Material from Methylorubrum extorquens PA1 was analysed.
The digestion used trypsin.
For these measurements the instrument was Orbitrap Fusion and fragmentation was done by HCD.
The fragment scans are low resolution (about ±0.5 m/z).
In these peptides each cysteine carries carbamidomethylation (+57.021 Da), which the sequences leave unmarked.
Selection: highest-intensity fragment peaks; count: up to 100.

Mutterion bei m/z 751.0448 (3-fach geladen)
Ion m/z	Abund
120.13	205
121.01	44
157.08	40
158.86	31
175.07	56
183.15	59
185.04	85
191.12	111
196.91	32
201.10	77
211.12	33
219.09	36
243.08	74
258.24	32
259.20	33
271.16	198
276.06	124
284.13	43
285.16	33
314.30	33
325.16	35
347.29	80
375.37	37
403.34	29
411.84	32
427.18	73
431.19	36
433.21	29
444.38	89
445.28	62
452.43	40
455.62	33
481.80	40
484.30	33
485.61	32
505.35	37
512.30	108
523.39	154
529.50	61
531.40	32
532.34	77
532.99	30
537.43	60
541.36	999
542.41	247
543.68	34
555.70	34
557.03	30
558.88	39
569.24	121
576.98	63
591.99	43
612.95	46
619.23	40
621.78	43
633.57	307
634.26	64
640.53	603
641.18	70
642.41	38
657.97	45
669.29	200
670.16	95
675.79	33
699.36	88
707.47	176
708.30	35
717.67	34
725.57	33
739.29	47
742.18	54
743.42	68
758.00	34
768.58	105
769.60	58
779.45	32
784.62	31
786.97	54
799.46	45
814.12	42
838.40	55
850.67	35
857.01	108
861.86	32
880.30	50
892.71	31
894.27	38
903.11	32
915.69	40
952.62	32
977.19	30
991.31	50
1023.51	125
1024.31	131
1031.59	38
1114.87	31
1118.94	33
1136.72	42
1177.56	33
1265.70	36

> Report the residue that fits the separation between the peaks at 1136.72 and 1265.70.
Spacing 128.98 -> glutamate (E), residue mass 129.04.

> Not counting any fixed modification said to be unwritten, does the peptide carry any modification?
No, none to report.

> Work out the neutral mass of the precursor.
Result 2250.113 Da; calc: (m/z − 1.00728) × 3.

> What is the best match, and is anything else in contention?
1. ALLDAAHEAMLEAFQVPPGDR, 99%

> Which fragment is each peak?
immonium F = 120.13, b2 = 185.04, y5(2+) = 271.16, y3 = 347.29, y4 = 444.38, b5 = 484.30, b10(2+) = 512.30, y5-18 = 523.39, b6-18 = 537.43, y5 = 541.36, y5 isotope = 542.41, b11(2+) = 569.24, b12(2+) = 633.57, y6 = 640.53, b13(2+) = 669.29, y7 = 768.58, y7 isotope = 769.60, y8 = 915.69, b10 = 1023.51, b11 = 1136.72, b12 = 1265.70